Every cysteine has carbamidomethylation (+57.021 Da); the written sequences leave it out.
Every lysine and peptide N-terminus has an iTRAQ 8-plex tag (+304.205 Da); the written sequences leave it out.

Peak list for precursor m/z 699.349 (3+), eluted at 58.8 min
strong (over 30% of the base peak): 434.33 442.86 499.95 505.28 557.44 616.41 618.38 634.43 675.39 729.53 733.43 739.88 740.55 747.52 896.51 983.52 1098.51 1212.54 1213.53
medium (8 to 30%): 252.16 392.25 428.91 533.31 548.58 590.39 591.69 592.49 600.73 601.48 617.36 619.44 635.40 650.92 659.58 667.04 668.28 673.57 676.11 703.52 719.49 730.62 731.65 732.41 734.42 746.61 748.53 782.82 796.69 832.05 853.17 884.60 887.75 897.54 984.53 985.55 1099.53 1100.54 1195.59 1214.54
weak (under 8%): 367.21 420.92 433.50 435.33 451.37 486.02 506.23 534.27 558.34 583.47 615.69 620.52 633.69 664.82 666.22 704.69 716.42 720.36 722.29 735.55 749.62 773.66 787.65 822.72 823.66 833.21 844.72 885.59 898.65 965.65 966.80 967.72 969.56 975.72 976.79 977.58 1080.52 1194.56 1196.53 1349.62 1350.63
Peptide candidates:
1. EVTIHNDSYDILCGR (prob. 0.99)
PTMs: only the fixed ones | Cleavages seen: 12 of 14 | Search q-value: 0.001 | Precursor neutral mass: 2095.025 Da | Residues the ladder does not order: C13-R15
Peak annotations: {"392.25": "y3", "505.28": "y4", "618.38": "y5", "733.43": "y6", "367.21": "y6++", "896.51": "y7", "983.52": "y8", "1098.51": "y9", "1212.54": "y10", "1349.62": "y11", "675.39": "y11++", "782.82": "y13++", "832.05": "y14++", "434.33": "b1", "533.31": "b2", "634.43": "b3", "747.52": "b4", "884.60": "b5", "442.86": "b5++", "499.95": "b6++", "557.44": "b7++", "600.73": "b8++", "739.88": "b10++", "796.69": "b11++", "853.17": "b12++", "716.42": "y6-NH3", "1080.52": "y9-H2O", "1194.56": "y10-H2O", "1195.59": "y10-NH3", "616.41": "b3-H2O", "729.53": "b4-H2O", "548.58": "b7-H2O++", "673.57": "b9-H2O++", "719.49": "a4", "435.33": "b1 isotope", "506.23": "y4 isotope", "534.27": "b2 isotope", "617.36": "b3-H2O isotope", "619.44": "y5 isotope", "635.40": "b3 isotope", "730.62": "b4-H2O isotope", "734.42": "y6 isotope", "748.53": "b4 isotope", "885.59": "b5 isotope", "897.54": "y7 isotope", "984.53": "y8 isotope", "1099.53": "y9 isotope", "1196.53": "y10-NH3 isotope", "1213.53": "y10 isotope", "1350.63": "y11 isotope"}

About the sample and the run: Origin (species): Rattus rattus. Conditions of this sample: material: INS-1E insulinoma cells; strain: INS-1E. The protein sample was treated with trypsin for digestion. Fragmentation: CID; instrument: LTQ Orbitrap Velos. The fragment scans are low resolution (about ±0.5 m/z).